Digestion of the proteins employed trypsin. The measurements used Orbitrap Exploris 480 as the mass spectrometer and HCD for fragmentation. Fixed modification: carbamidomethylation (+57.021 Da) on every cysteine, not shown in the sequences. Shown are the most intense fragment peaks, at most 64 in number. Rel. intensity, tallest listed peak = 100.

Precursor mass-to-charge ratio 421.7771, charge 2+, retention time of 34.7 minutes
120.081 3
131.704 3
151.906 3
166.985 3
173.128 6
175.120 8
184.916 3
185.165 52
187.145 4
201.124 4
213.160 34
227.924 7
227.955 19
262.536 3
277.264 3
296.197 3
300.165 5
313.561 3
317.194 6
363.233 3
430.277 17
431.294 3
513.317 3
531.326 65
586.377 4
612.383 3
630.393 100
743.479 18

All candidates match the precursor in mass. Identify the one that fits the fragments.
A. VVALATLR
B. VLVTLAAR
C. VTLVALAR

Final answer: B, VLVTLAAR. Matched b and y ions per candidate: 2 for A, 7 for B and 4 for C.

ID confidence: 99%
Ions assigned: 173.128: int(VT-CO) | 175.120: y1 | 185.165: a2 | 201.124: int(VT) | 213.160: b2 | 300.165: y3-NH3 | 317.194: y3 | 430.277: y4 | 513.317: y5-H2O | 531.326: y5 | 612.383: y6-H2O | 630.393: y6 | 743.479: y7